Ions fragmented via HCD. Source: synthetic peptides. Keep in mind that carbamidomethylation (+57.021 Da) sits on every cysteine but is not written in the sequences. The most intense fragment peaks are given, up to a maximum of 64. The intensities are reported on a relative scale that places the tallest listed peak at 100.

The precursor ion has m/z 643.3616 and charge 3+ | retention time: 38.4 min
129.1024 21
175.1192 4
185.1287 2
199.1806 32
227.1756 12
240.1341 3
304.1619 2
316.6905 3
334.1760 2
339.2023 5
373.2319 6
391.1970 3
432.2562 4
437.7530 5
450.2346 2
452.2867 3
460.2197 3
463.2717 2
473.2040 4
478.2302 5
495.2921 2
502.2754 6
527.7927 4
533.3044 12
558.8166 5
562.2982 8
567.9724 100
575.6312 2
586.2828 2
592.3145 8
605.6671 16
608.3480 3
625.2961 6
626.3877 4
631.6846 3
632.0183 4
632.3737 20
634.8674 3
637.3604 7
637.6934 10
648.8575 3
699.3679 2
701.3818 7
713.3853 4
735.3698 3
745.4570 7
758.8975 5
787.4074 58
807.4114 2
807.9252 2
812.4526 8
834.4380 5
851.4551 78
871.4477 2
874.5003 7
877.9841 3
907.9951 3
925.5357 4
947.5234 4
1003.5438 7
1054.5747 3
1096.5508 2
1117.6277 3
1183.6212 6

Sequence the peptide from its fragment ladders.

The precursor at m/z 643.3616, charge 3+, has a neutral mass of 1927.063 Da.

y series read C-terminus first; origin at water plus a proton (19.018):
y1 175.1192: +156.1014 = R
y2 304.1619: +129.0427 = E
y3 432.2562: +128.0943 = K
y4 533.3044: +101.0482 = T
y5 632.3737: +99.0693 = V
y6 745.4570: +113.0833 = L/I
y7 874.5003: +129.0433 = E
y8 1003.5438: +129.0435 = E
Beyond the last y ion, up to the whole peptide (MH+): 924.53 = an unassigned stretch

Reading from the N-terminal end, the b series starts at a proton (1.007):
b2 227.1756: +226.1683 = possibly L/I + L/I
b 713.3853: +486.2097 = an unassigned stretch
b 812.4526: +99.0673 = V
b 925.5357: +113.0831 = L/I
b 1054.5747: +129.0390 = E
b 1183.6212: +129.0465 = E

The steps fix <gap 226.1683><gap 486.2097>VLEELVTKER, where a mass stands for residues that they leave open. Each L may be isoleucine.

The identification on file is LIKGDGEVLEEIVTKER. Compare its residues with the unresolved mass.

226.1683 Da is LI, whose residues add up to 226.168.
486.2097 Da is KGDGE, whose residues add up to 486.207.
Its calculated mass is 1927.063 Da, and the precursor gives 1927.063.

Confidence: confident, 99%
Ions assigned: 567.9724 = y15+++ | 851.4551 = y15++ | 787.4074 = y14++ | 199.1806 = a2+ | 632.3737 = y5+ | 605.6671 = y16+++ | 533.3044 = y4+ | 227.1756 = b2+ | 637.6934 = precursor-H2O+++ M+1 | 592.3145 = b11++ | 812.4526 = b8+ | 745.4570 = y6+ | 874.5003 = y7+ | 637.3604 = precursor-H2O+++ | 1003.5438 = y8+ | 701.3818 = y12++ | 373.2319 = y6++ | 1183.6212 = b11+ | 502.2754 = y8++ | 558.8166 = y9++ | 758.8975 = y13++ | 437.7530 = y7++ | 175.1192 = y1+ | 713.3853 = b7+ | 432.2562 = y3+ | 527.7927 = b10++ | 925.5357 = b9+ | 316.6905 = y5++ | 608.3480 = y10++ | 648.8575 = b12++ | 907.9951 = y16++ | 1054.5747 = b10+ | 304.1619 = y2+ | 463.2717 = b9++